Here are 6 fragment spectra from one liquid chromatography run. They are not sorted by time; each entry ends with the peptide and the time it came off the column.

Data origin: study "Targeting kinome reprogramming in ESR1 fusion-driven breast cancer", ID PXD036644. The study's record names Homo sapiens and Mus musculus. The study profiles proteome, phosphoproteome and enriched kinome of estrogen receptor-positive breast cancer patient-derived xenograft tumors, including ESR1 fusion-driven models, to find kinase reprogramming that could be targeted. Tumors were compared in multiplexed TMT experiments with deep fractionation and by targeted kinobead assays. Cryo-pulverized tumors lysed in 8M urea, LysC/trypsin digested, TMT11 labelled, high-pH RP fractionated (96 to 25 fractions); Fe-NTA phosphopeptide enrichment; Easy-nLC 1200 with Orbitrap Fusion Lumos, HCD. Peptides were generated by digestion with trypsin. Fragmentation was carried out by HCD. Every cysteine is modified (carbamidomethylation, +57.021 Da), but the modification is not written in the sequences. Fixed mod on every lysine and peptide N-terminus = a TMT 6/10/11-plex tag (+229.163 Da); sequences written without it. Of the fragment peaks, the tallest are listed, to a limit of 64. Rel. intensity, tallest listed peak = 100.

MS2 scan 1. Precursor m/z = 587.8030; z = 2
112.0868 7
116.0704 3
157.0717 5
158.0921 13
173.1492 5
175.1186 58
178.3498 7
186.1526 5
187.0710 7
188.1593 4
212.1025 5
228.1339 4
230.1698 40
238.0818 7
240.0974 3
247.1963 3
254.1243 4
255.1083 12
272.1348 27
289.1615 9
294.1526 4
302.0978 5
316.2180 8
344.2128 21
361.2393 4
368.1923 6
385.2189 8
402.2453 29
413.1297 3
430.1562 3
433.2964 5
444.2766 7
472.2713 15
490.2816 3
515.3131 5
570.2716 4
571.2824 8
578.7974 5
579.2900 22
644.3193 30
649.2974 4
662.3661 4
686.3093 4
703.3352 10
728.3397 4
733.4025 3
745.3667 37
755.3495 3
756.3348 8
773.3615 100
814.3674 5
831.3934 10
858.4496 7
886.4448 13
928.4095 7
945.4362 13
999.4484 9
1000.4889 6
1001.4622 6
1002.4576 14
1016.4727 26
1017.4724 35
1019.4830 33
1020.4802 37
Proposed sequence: NQDGEINR
Confidence: 99%
Assigned peaks: [(773.3615, "b(5)"), (175.1186, "y(1)"), (230.1698, "whole tag"), (745.3667, "a(5)"), (644.3193, "b(4)"), (402.2453, "y(3)"), (272.1348, "y(2)-NH3"), (579.2900, "precursor-NH3 2+"), (344.2128, "b(1)"), (472.2713, "b(2)"), (886.4448, "b(6)"), (158.0921, "y(1)-NH3"), (831.3934, "y(7)"), (703.3352, "y(6)"), (289.1615, "y(2)"), (316.2180, "a(1)"), (571.2824, "y(5)-NH3"), (756.3348, "b(5)-NH3"), (385.2189, "y(3)-NH3"), (858.4496, "a(6)"), (112.0868, "Imm-R-NH3"), (444.2766, "a(2)"), (187.0710, "int GE"), (1000.4889, "b(7)"), (814.3674, "y(7)-NH3"), (302.0978, "int DGE"), (578.7974, "precursor-H2O 2+"), (228.1339, "int IN"), (686.3093, "y(6)-NH3"), (570.2716, "b(3)-NH3"), (430.1562, "int QDGE"), (755.3495, "b(5)-H2O")]
Elution time: 23.0 minutes

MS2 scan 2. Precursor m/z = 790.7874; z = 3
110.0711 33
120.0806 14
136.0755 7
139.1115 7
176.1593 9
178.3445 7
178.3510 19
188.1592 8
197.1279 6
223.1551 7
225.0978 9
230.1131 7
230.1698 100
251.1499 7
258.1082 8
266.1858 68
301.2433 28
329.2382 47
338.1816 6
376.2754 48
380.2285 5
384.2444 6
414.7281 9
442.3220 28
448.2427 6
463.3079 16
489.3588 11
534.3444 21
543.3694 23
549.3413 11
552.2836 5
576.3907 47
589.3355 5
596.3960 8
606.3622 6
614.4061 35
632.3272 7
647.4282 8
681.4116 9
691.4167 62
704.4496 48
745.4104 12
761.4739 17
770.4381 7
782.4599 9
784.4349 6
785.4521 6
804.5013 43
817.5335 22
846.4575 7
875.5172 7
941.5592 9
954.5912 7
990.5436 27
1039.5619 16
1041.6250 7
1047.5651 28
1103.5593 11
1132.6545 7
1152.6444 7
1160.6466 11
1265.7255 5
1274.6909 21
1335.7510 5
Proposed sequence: M(ox)APSLTQEILSHLGLASK
Confidence: 99%
Assigned peaks: [(230.1698, "whole tag"), (704.4496, "y(5)"), (376.2754, "y(1)"), (110.0711, "Imm-H"), (817.5335, "y(6)"), (534.3444, "y(3)"), (463.3079, "y(2)"), (1039.5619, "b(8)-CH4SO"), (745.4104, "b(5)"), (1103.5593, "b(8)"), (782.4599, "b(6)-CH4SO"), (681.4116, "b(5)-CH4SO"), (647.4282, "y(4)"), (954.5912, "y(7)"), (1041.6250, "y(8)"), (632.3272, "b(4)"), (223.1551, "y(2)-H2O 2+"), (846.4575, "b(6)"), (1152.6444, "b(9)-CH4SO"), (338.1816, "int LSH"), (384.2444, "b(2)-CH4SO"), (448.2427, "b(2)"), (1265.7255, "b(10)-CH4SO")]
Elution time: 99.6 minutes

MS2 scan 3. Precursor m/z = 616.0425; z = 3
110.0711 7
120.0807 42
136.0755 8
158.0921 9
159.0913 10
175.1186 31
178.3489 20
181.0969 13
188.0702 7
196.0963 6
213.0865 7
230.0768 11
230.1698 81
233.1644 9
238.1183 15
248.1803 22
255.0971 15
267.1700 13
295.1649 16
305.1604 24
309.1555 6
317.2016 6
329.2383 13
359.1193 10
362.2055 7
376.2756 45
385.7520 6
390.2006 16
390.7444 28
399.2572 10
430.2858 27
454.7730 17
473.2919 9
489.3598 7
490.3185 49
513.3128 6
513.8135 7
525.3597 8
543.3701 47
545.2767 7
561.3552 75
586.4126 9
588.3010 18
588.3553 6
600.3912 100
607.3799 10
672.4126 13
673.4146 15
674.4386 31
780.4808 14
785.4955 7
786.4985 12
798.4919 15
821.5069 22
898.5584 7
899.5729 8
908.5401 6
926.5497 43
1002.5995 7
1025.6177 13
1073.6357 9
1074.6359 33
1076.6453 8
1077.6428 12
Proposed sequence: VTLGPTQVFLANK
Confidence: 99%
Assigned peaks: [(600.3912, "b(4)"), (230.1698, "whole tag"), (561.3552, "y(3)"), (490.3185, "y(2)"), (543.3701, "b(3)"), (376.2756, "y(1)"), (926.5497, "b(7)"), (120.0807, "Imm-F"), (674.4386, "y(4)"), (430.2858, "b(2)"), (821.5069, "y(5)"), (798.4919, "b(6)"), (780.4808, "b(6)-H2O"), (1025.6177, "b(8)"), (329.2383, "b(1)"), (473.2919, "y(2)-NH3"), (525.3597, "b(3)-H2O"), (898.5584, "a(7)"), (908.5401, "b(7)-H2O")]
Elution time: 86.3 minutes

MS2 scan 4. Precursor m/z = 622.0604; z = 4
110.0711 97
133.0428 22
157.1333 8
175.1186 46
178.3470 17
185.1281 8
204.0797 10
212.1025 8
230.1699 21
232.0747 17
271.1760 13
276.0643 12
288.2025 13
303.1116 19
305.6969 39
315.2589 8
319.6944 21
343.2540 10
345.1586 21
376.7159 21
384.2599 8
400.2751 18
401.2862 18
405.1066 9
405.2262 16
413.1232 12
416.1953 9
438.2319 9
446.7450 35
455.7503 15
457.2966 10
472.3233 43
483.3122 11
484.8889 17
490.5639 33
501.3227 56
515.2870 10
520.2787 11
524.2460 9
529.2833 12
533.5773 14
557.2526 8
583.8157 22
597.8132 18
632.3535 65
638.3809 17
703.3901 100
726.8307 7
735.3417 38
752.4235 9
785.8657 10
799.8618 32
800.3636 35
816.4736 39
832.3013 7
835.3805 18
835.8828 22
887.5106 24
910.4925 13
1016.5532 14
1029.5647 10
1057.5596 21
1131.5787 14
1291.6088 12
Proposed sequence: IGTHNGTFHCDEALACALLR
Confidence: 99%
Assigned peaks: [(703.3901, "y(6)"), (110.0711, "Imm-H"), (632.3535, "y(5)"), (501.3227, "b(3)"), (175.1186, "y(1)"), (472.3233, "y(4)"), (816.4736, "y(7)"), (735.3417, "b(11) 2+"), (800.3636, "b(12) 2+ iso1"), (446.7450, "b(7)-H2O 2+"), (490.5639, "b(11) 3+"), (799.8618, "b(12) 2+"), (887.5106, "y(8)"), (133.0428, "Imm-C(cam)"), (835.8828, "b(13) 2+ iso1"), (1057.5596, "b(8)"), (376.7159, "b(5) 2+"), (319.6944, "b(4) 2+"), (345.1586, "int LAC"), (230.1699, "whole tag"), (303.1116, "int ACA"), (400.2751, "b(2)"), (597.8132, "b(9) 2+"), (835.3805, "b(13) 2+"), (401.2862, "y(3)"), (638.3809, "b(4)"), (232.0747, "int AC"), (405.2262, "b(6) 2+"), (455.7503, "b(7) 2+"), (1016.5532, "y(9)"), (533.5773, "b(12) 3+"), (1131.5787, "y(10)"), (288.2025, "y(2)"), (271.1760, "y(2)-NH3"), (910.4925, "b(7)"), (1291.6088, "y(11)"), (529.2833, "b(8) 2+"), (413.1232, "int HCD"), (276.0643, "int CD"), (483.3122, "b(3)-H2O"), (520.2787, "b(8)-H2O 2+"), (343.2540, "b(1)"), (1029.5647, "a(8)"), (204.0797, "int AC-CO"), (416.1953, "int ALAC"), (752.4235, "b(5)"), (405.1066, "int CDE"), (557.2526, "b(13) 3+"), (157.1333, "int AL-CO"), (384.2599, "y(3)-NH3"), (185.1281, "int AL"), (315.2589, "a(1)"), (726.8307, "b(11)-NH3 2+")]
Elution time: 66.1 minutes

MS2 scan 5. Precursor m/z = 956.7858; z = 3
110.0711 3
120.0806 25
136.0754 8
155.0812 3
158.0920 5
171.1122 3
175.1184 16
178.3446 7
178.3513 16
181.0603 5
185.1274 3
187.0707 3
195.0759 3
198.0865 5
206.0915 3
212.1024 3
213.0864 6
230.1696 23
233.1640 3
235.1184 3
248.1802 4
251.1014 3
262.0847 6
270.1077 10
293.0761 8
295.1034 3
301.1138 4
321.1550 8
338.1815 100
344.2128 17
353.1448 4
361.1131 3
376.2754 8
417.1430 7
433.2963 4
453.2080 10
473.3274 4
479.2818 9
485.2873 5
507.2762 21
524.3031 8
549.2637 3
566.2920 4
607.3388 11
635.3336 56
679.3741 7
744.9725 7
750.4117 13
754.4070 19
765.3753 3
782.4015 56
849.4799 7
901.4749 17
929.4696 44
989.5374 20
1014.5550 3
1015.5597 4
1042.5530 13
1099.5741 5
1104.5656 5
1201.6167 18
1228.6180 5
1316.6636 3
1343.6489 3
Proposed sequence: NYQFFIGENM(ox)NPDGM(ox)VALLDYR
Confidence: 99%
Assigned peaks: [(338.1815, "y(2)"), (635.3336, "b(3)"), (782.4015, "b(4)"), (929.4696, "b(5)"), (120.0806, "Imm-F"), (230.1696, "whole tag"), (507.2762, "b(2)"), (989.5374, "y(9)-CH4SO"), (754.4070, "a(4)"), (1201.6167, "y(11)-CH4SO"), (901.4749, "a(5)"), (344.2128, "b(1)"), (175.1184, "y(1)"), (1042.5530, "b(6)"), (750.4117, "y(6)"), (607.3388, "a(3)"), (453.2080, "y(3)"), (270.1077, "int PDG"), (479.2818, "a(2)"), (321.1550, "y(2)-NH3"), (136.0754, "Imm-Y"), (849.4799, "y(7)"), (679.3741, "y(5)"), (417.1430, "int PDGM(ox)"), (262.0847, "int NM(ox)"), (213.0864, "int PD"), (1104.5656, "y(10)-CH4SO"), (1099.5741, "b(7)"), (158.0920, "y(1)-NH3"), (1228.6180, "b(8)"), (566.2920, "y(4)"), (301.1138, "int GEN"), (1015.5597, "a(6) iso1"), (187.0707, "int GE"), (1014.5550, "a(6)"), (212.1024, "int NP"), (765.3753, "b(4)-NH3"), (171.1122, "int IG"), (185.1274, "int AL"), (549.2637, "y(4)-NH3")]
Elution time: 92.2 minutes

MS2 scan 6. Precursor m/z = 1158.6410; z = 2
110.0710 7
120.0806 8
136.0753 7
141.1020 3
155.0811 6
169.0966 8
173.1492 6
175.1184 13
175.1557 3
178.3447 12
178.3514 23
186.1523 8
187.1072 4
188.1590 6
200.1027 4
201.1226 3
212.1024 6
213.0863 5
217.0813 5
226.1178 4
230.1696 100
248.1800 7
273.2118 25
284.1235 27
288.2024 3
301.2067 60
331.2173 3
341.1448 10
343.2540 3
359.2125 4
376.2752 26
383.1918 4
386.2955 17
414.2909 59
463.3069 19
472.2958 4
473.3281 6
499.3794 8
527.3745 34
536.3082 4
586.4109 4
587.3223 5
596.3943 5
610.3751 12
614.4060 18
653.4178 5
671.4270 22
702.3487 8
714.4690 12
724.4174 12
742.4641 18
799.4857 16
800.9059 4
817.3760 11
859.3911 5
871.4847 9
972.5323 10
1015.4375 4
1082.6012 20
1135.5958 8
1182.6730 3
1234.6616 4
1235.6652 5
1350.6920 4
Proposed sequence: ALLSGAGPADVYTFNFSK
Confidence: 90%
Assigned peaks: [(230.1696, "whole tag"), (301.2067, "b(1)"), (414.2909, "b(2)"), (527.3745, "b(3)"), (284.1235, "int PAD"), (376.2752, "y(1)"), (273.2118, "a(1)"), (671.4270, "b(5)"), (1082.6012, "b(10)"), (463.3069, "y(2)"), (742.4641, "b(6)"), (614.4060, "b(4)"), (386.2955, "a(2)"), (799.4857, "b(7)"), (724.4174, "y(4)"), (610.3751, "y(3)"), (714.4690, "a(6)"), (972.5323, "y(6)"), (341.1448, "int GPAD"), (871.4847, "y(5)"), (1135.5958, "y(7)"), (120.0806, "Imm-F"), (499.3794, "a(3)"), (702.3487, "y(10)-NH3 2+"), (169.0966, "int PA"), (136.0753, "Imm-Y"), (155.0811, "int GP"), (1235.6652, "y(8) iso1"), (653.4178, "b(5)-H2O"), (596.3943, "b(4)-H2O"), (1234.6616, "y(8)"), (226.1178, "int AGP"), (383.1918, "int PADV"), (586.4109, "a(4)"), (141.1020, "int PA-CO"), (201.1226, "int LS")]
Elution time: 94.2 minutes